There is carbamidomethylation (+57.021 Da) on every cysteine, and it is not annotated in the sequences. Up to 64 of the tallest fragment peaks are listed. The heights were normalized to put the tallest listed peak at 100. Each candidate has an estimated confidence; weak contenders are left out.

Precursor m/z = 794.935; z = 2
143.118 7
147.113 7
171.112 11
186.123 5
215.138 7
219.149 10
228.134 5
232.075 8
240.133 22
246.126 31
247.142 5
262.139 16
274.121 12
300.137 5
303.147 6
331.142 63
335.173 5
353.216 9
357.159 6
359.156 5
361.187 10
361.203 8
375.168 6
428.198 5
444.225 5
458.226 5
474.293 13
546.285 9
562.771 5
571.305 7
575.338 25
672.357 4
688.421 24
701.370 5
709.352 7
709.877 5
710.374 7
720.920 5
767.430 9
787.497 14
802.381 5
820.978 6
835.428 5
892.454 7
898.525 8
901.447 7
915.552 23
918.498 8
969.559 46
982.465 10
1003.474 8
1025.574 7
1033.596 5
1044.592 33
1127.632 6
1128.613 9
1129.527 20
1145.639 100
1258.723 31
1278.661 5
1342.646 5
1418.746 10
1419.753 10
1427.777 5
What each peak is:
- 143.118: a(2)
- 147.113: y(1)
- 171.112: b(2)
- 215.138: IT internal
- 228.134: QV internal
- 232.075: AC internal
- 246.126: CI-28 internal
- 262.139: y(2)
- 274.121: CI internal
- 303.147: a(3)
- 331.142: b(3)
- 357.159: CIT-18 internal
- 359.156: TEQ internal
- 361.203: y(3)
- 375.168: CIT internal
- 444.225: b(4)
- 458.226: TEQV internal
- 474.293: y(4)
- 575.338: y(5)
- 688.421: y(6)
- 701.370: y(12)-17(2+)
- 709.877: y(12)(2+)
- 710.374: y(12)(2+) iso1
- 787.497: y(7)
- 802.381: b(7)
- 898.525: y(8)-17
- 901.447: b(8)
- 915.552: y(8)
- 1044.592: y(9)
- 1127.632: y(10)-18
- 1128.613: y(10)-17
- 1145.639: y(10)
- 1258.723: y(11)
- 1418.746: y(12)
- 1419.753: y(12) iso1
Proposed peptide: VACITEQVLTLVN[Deamidated]K
How sure: very strong
Runners-up: -
Modified residues: deamidation on N13; Elemental formula: C69H121N17O23S; Calculated mass: 1587.8542 Da; Backbone bonds with an ion: 12 of 13; Taxon: Homo sapiens; Measured neutral mass: 1587.855 Da; Order not fixed by the main ion series: V1-A2

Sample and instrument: The sample originates from Homo sapiens. The sample: strain: NB4; material: cells; medium: RPMI-1640; method: label-free nanoLC-MS/MS, Q Exactive, Top10 HCD. The digesting enzyme was trypsin. Fragmentation: HCD.